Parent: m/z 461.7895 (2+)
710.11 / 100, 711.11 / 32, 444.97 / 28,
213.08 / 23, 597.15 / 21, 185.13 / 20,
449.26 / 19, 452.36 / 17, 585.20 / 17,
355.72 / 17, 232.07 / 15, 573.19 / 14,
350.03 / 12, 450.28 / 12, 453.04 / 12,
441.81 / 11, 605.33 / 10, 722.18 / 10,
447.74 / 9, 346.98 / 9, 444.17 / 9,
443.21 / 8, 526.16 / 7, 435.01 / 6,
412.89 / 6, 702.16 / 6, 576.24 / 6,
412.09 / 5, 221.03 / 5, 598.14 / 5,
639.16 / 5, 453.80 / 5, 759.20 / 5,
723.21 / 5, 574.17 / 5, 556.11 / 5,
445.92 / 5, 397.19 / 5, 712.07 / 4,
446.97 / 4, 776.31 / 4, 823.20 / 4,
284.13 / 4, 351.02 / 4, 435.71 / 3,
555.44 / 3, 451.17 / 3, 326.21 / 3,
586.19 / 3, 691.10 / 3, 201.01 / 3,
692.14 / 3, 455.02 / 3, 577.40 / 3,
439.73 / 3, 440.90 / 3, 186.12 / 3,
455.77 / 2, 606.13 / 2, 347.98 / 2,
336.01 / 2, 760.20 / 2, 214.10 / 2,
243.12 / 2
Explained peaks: 185.13 is a2 | 213.08 is b2 | 284.13 is y2 | 326.21 is b3 | 355.72 is y6 2+ | 397.19 is b4 | 526.16 is y4 | 597.15 is y5 | 598.14 is y5 isotope | 639.16 is b6 | 710.11 is y6 | 711.11 is y6 isotope | 776.31 is b7
Top candidate: VLIALEHK (confidence 0.99)
Modified residues: none; Share of listed intensity explained: 42%; Bonds covered: 5 of 7; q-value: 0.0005; Organism: Ceratopteris richardii; Observed mass: 921.564 Da; Order not fixed by the main ion series: V1-L2, L5-E6

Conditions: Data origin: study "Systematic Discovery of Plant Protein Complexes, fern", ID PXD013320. organism=Ceratopteris richardii. Recorded for this sample: run type: fraction series; material: frond extract; extract: native extract, size exclusion chromatography. Proteins were cut into peptides with trypsin. Measured on Orbitrap Fusion. Fragment masses are of low resolution, good to about 0.5 m/z.